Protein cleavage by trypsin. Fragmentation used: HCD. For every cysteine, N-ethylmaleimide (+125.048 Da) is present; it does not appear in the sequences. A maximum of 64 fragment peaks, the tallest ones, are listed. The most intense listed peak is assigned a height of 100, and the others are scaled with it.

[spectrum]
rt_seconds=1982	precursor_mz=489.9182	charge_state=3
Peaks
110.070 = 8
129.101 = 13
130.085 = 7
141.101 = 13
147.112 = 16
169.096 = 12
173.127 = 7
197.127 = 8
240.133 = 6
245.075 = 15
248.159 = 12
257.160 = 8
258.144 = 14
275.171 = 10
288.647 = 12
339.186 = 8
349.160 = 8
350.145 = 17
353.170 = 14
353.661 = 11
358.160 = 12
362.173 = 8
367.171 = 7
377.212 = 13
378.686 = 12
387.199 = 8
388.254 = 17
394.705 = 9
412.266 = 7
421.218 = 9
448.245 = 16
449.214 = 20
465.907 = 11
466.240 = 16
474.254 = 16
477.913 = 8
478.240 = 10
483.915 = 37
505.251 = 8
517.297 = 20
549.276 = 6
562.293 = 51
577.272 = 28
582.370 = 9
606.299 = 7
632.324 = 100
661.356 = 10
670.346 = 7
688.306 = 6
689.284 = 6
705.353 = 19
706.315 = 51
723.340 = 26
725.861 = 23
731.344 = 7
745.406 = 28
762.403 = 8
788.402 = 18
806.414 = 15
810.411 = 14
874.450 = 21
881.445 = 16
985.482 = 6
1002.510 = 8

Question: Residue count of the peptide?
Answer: It has 12 residues.

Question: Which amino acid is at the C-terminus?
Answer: K (lysine).

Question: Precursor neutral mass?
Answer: By the relation M = (m/z − 1.00728) × 3, M is 1466.733 Da.

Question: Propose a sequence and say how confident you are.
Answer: QTHVQEIDELQK
Probability: 99%

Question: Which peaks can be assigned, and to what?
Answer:
y1: 147.112
y2: 275.171
y3: 388.254
y4: 517.297
y5: 632.324
y6: 745.406
y7: 874.450
y8: 1002.510
y11++: 670.346
b3: 367.171
b4: 466.240
b6: 723.340
b6++: 362.173
y1-H2O: 129.101
y1-NH3: 130.085
y2-H2O: 257.160
y2-NH3: 258.144
y8-NH3: 985.482
b3-H2O: 349.160
b3-NH3: 350.145
b4-NH3: 449.214
b5-NH3: 577.272
b5-H2O++: 288.647
b6-NH3: 706.315
b6-H2O++: 353.170
b6-NH3++: 353.661
precursor-H2O+++: 483.915
int(DE): 245.075
int(EID): 358.160
H immonium: 110.070

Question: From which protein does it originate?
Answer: PH domain-containing protein (AAT19DRAFT_10204, A0A2T0A013, Rhodotorula toruloides), residues 247 to 258 (other genes whose proteins hold it: 2).

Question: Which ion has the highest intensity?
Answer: m/z 632.324 is due to y5, that is, the last 5 residues (DELQK), charge 1+.

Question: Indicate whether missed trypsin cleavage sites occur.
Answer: Zero.